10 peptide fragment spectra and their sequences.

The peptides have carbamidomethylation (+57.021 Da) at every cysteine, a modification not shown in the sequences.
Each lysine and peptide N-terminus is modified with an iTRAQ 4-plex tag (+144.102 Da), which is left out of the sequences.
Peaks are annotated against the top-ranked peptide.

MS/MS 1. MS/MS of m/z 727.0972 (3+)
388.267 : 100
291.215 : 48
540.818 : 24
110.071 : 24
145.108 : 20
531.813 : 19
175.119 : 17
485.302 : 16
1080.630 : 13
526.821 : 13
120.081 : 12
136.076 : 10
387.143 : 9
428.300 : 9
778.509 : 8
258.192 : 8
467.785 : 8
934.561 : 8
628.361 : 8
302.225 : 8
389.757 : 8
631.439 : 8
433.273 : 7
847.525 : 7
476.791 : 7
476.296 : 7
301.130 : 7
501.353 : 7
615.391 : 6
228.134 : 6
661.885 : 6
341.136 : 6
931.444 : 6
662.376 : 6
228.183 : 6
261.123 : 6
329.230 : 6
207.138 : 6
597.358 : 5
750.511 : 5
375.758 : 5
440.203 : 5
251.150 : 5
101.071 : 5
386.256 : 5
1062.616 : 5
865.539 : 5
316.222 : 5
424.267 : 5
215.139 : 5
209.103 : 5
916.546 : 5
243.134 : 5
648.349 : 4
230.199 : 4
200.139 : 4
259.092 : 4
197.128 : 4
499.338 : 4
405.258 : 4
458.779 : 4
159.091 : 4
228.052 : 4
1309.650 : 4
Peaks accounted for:
291.215 → y1
388.267 → y2
501.353 → y3
615.391 → y4
631.439 → b3
316.222 → b3 2+
778.509 → b4
389.757 → b4 2+
865.539 → b5
433.273 → b5 2+
476.791 → b6 2+
1080.630 → b7
540.818 → b7 2+
597.358 → b8 2+
661.885 → b9 2+
847.525 → b5-H2O
424.267 → b5-H2O 2+
934.561 → b6-H2O
467.785 → b6-H2O 2+
1062.616 → b7-H2O
531.813 → b7-H2O 2+
750.511 → a4
197.128 → internal TL-H2O
200.139 → internal LN-CO
215.139 → internal TL
228.134 → internal LN
243.134 → internal IE
259.092 → internal EE
101.071 → imm. Q
120.081 → imm. F
145.108 → cleaved tag
Proposed sequence: KTLFSSQIEELNLPK [0.99]

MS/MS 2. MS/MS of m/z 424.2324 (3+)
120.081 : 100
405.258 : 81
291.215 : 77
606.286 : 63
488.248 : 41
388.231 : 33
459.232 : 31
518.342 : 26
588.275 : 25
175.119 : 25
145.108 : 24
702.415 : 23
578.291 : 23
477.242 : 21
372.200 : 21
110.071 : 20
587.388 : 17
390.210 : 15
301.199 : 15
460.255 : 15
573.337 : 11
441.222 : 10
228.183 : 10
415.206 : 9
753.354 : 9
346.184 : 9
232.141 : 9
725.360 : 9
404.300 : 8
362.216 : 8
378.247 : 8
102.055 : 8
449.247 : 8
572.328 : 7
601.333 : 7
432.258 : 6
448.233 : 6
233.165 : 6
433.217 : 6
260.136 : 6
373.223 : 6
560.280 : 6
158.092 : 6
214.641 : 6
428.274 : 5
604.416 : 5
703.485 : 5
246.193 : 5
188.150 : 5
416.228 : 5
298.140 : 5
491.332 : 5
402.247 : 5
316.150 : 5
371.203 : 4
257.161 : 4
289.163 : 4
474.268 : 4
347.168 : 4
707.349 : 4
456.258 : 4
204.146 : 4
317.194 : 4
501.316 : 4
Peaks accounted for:
291.215 → y1
405.258 → y2
518.342 → y3
232.141 → b1
289.163 → b2
390.210 → b3
477.242 → b4
606.286 → b5
753.354 → b6
388.231 → y2-NH3
501.316 → y3-NH3
372.200 → b3-H2O
459.232 → b4-H2O
588.275 → b5-H2O
204.146 → a1
362.216 → a3
449.247 → a4
578.291 → a5
725.360 → a6
102.055 → imm. E
120.081 → imm. F
145.108 → cleaved tag
Proposed sequence: SGTSEFLNK [0.99]

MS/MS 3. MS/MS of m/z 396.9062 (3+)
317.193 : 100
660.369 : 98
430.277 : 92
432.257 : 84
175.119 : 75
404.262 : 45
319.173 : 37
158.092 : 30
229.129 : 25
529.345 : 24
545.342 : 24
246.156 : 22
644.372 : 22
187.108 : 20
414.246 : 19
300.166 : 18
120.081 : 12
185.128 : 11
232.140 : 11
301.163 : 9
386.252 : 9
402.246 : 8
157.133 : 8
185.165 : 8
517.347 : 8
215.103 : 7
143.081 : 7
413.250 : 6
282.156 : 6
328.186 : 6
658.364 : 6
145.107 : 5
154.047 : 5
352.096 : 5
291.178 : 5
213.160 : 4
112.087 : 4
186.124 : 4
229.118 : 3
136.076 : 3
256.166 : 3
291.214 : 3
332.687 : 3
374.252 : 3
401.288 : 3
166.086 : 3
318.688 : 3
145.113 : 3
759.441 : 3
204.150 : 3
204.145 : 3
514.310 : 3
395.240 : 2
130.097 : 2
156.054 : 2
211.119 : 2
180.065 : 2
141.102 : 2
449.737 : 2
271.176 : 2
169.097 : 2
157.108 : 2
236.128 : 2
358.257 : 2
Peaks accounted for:
175.119 → y1
246.156 → y2
317.193 → y3
430.277 → y4
529.345 → y5
644.372 → y6
232.140 → b1
319.173 → b2
432.257 → b3
545.342 → b4
660.369 → b5
759.441 → b6
157.108 → y1-H2O
158.092 → y1-NH3
229.129 → y2-NH3
300.166 → y3-NH3
413.250 → y4-NH3
301.163 → b2-H2O
414.246 → b3-H2O
204.145 → a1
291.178 → a2
404.262 → a3
517.347 → a4
143.081 → internal AA
157.133 → internal LA-CO
185.128 → internal LA
185.165 → internal VL-CO
187.108 → internal DV-CO
213.160 → internal VL
215.103 → internal DV
229.118 → internal LD
256.166 → internal LAA
328.186 → internal LDV
112.087 → imm. R-NH3
Proposed sequence: SSLLDVLAAR [0.99]

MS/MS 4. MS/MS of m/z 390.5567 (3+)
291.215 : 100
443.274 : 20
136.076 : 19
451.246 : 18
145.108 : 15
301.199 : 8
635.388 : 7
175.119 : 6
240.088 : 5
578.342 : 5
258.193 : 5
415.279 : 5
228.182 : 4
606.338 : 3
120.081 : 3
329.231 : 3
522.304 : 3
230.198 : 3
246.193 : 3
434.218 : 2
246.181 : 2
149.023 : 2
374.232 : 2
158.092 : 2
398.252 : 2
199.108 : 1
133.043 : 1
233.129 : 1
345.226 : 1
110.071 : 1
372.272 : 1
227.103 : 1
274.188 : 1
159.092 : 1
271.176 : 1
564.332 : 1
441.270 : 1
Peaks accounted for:
291.215 → y1
451.246 → y2
564.332 → y3
258.193 → b1
329.231 → b2
443.274 → b3
606.338 → b4
274.188 → y1-NH3
434.218 → y2-NH3
230.198 → a1
415.279 → a3
578.342 → a4
133.043 → imm. C(cam)
136.076 → imm. Y
145.108 → cleaved tag
Proposed sequence: LANYLCK [0.99]

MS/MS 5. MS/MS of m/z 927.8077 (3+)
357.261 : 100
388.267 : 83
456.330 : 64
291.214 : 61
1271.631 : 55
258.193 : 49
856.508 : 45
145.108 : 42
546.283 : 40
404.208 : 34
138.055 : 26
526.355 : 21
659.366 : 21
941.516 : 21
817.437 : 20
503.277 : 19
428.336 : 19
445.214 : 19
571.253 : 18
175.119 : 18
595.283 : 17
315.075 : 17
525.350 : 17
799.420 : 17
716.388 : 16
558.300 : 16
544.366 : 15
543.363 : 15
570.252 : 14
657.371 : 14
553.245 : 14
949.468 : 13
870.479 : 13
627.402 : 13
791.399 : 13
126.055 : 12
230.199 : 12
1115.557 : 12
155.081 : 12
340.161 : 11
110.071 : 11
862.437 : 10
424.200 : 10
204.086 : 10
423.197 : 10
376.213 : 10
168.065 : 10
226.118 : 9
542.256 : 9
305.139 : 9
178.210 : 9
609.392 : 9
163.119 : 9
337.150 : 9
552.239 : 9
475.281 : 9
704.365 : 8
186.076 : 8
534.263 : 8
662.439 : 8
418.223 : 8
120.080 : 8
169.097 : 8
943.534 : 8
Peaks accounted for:
175.119 → y1
534.263 → y6
704.365 → y8
791.399 → y9
862.437 → y10
949.468 → y11
1271.631 → y15
305.139 → b1
418.223 → b2
546.283 → b3
659.366 → b4
716.388 → b5
817.437 → b6
1115.557 → b10
799.420 → b6-H2O
226.118 → internal GPA
145.108 → cleaved tag
Proposed sequence: CLQLGTPGSGPAAGVPGPASASGLSAGSGR [0.90]

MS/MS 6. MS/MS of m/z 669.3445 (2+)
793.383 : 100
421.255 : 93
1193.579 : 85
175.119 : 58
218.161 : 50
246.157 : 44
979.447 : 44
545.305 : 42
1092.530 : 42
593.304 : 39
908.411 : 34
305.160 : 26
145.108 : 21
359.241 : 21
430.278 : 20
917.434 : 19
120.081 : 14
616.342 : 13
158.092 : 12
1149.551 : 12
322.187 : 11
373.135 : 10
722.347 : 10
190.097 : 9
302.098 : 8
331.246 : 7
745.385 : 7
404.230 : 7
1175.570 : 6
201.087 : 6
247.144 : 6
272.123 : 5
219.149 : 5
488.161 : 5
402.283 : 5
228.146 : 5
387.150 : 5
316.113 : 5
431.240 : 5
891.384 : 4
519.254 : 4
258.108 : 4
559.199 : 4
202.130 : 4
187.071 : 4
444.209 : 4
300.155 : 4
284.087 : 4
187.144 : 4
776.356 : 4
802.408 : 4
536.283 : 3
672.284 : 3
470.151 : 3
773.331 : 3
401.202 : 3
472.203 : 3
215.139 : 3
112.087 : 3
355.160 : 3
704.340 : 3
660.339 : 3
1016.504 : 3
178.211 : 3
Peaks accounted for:
175.119 → y1
322.187 → y2
421.255 → y3
536.283 → y4
593.304 → y5
722.347 → y6
793.383 → y7
908.411 → y8
979.447 → y9
1092.530 → y10
246.157 → b1
359.241 → b2
430.278 → b3
545.305 → b4
616.342 → b5
745.385 → b6
802.408 → b7
917.434 → b8
1016.504 → b9
158.092 → y1-NH3
305.160 → y2-NH3
404.230 → y3-NH3
519.254 → y4-NH3
704.340 → y6-H2O
776.356 → y7-NH3
891.384 → y8-NH3
218.161 → a1
331.246 → a2
402.283 → a3
660.339 → precursor-H2O 2+
187.071 → internal AD
201.087 → internal AE
219.149 → internal VF-CO
247.144 → internal VF
258.108 → internal ADA
272.123 → internal GDV
284.087 → internal EGD-H2O
300.155 → internal LAD
302.098 → internal EGD
316.113 → internal DAE
373.135 → internal DAEG
387.150 → internal ADAE
112.087 → imm. R-NH3
120.081 → imm. F
145.108 → cleaved tag
Proposed sequence: TLADAEGDVFR [0.99]

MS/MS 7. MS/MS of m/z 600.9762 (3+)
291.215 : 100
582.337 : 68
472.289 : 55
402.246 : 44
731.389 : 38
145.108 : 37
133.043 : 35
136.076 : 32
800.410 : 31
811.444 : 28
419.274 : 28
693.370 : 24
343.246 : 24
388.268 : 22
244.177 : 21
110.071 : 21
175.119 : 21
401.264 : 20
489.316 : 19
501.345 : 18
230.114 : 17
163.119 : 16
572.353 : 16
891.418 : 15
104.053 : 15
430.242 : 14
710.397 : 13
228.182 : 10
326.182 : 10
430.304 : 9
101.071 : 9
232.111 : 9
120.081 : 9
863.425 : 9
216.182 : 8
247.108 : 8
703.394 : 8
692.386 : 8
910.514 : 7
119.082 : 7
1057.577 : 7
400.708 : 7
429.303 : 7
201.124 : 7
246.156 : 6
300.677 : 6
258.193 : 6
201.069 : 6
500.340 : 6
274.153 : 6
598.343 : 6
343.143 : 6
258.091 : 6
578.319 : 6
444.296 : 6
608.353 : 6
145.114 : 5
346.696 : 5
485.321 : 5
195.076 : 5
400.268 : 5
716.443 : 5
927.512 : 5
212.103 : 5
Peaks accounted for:
291.215 → y1
419.274 → y2
582.337 → y3
710.397 → y4
811.444 → y5
910.514 → y6
244.177 → b1
343.246 → b2
472.289 → b3
731.389 → b5
891.418 → b6
401.264 → y2-H2O
402.246 → y2-NH3
692.386 → y4-H2O
693.370 → y4-NH3
216.182 → a1
444.296 → a3
703.394 → a5
863.425 → a6
201.124 → internal VT
212.103 → internal TQ-H2O
230.114 → internal TQ
101.071 → imm. Q
104.053 → imm. M
133.043 → imm. C(cam)
136.076 → imm. Y
145.108 → cleaved tag
Proposed sequence: VVEQMCVTQYQK [0.99]

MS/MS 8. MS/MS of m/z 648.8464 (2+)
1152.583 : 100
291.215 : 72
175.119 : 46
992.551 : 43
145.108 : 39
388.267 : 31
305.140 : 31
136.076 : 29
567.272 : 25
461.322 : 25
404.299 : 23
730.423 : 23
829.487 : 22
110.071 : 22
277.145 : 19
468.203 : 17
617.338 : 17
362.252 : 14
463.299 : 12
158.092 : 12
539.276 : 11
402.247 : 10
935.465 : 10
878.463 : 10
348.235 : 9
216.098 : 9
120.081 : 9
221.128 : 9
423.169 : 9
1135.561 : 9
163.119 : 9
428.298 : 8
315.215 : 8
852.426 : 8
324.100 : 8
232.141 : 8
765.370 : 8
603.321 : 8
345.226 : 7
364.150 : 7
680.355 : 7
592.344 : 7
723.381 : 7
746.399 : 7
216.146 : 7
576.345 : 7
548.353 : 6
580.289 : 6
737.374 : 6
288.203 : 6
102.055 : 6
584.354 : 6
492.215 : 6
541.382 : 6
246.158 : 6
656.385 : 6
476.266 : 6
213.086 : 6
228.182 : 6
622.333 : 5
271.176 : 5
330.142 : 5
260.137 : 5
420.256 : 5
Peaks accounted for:
175.119 → y1
288.203 → y2
402.247 → y3
617.338 → y5
730.423 → y6
829.487 → y7
992.551 → y8
305.140 → b1
468.203 → b2
567.272 → b3
680.355 → b4
158.092 → y1-NH3
271.176 → y2-NH3
277.145 → a1
539.276 → a3
330.142 → internal SQN
136.076 → imm. Y
145.108 → cleaved tag
Proposed sequence: CYVLSQNLR [0.99]

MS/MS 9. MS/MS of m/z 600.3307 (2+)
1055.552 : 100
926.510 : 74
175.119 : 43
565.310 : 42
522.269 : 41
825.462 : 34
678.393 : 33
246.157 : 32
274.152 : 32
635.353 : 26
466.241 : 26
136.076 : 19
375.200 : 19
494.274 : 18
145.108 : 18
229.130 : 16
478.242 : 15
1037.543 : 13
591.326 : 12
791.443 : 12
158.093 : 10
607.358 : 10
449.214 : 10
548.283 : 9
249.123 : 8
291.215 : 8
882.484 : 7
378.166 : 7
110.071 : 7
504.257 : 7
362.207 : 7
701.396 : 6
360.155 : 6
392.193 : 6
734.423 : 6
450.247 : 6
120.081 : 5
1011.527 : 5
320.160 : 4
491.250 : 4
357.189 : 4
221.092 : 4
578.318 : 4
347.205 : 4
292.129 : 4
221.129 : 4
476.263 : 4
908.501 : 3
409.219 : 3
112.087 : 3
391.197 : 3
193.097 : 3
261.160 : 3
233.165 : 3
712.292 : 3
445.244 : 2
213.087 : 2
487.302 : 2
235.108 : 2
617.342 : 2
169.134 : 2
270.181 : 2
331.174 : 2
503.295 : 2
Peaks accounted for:
175.119 → y1
246.157 → y2
409.219 → y3
466.241 → y4
565.310 → y5
678.393 → y6
825.462 → y7
926.510 → y8
274.152 → b1
375.200 → b2
522.269 → b3
635.353 → b4
734.423 → b5
791.443 → b6
158.093 → y1-NH3
229.130 → y2-NH3
392.193 → y3-NH3
449.214 → y4-NH3
548.283 → y5-NH3
908.501 → y8-H2O
357.189 → b2-H2O
504.257 → b3-H2O
617.342 → b4-H2O
347.205 → a2
494.274 → a3
607.358 → a4
591.326 → precursor-H2O 2+
193.097 → internal GY-CO
221.092 → internal GY
221.129 → internal TF-CO
233.165 → internal FI-CO
235.108 → internal YA
249.123 → internal TF
261.160 → internal FI
270.181 → internal IVG
292.129 → internal GYA
320.160 → internal VGY
362.207 → internal TFI
391.197 → internal VGYA
112.087 → imm. R-NH3
120.081 → imm. F
136.076 → imm. Y
145.108 → cleaved tag
Proposed sequence: ETFIVGYAR [0.99]

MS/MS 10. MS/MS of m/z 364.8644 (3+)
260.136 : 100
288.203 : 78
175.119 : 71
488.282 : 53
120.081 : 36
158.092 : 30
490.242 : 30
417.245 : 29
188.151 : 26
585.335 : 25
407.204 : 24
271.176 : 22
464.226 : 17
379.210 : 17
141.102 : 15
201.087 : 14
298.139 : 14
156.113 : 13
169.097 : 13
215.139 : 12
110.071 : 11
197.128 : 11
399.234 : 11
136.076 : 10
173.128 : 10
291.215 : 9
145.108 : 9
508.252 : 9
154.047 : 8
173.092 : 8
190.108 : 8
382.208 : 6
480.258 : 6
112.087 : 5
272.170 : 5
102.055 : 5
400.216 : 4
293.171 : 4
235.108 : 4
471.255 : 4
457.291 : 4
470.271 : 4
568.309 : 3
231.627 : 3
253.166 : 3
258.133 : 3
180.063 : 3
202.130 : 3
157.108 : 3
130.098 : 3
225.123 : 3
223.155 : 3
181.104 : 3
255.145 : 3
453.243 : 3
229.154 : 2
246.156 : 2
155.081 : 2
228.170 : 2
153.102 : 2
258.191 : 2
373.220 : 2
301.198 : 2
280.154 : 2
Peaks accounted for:
175.119 → y1
288.203 → y2
417.245 → y3
488.282 → y4
585.335 → y5
293.171 → y5 2+
260.136 → b1
407.204 → b2
508.252 → b3
157.108 → y1-H2O
158.092 → y1-NH3
271.176 → y2-NH3
399.234 → y3-H2O
400.216 → y3-NH3
470.271 → y4-H2O
471.255 → y4-NH3
568.309 → y5-NH3
490.242 → b3-H2O
379.210 → a2
480.258 → a3
141.102 → internal PA-CO
169.097 → internal PA
173.092 → internal AE-CO
201.087 → internal AE
298.139 → internal PAE
102.055 → imm. E
112.087 → imm. R-NH3
120.081 → imm. F
145.108 → cleaved tag
Proposed sequence: DFTPAELR [0.99]

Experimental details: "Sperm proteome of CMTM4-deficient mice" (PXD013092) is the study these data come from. Species of origin: Mus musculus. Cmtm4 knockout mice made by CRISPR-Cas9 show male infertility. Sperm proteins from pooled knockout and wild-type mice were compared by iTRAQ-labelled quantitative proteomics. Sample details: material: sperm; itraq mix: Cmtm4 knockout and wild type. Cleavage enzyme: trypsin. MS/MS acquired on Q Exactive.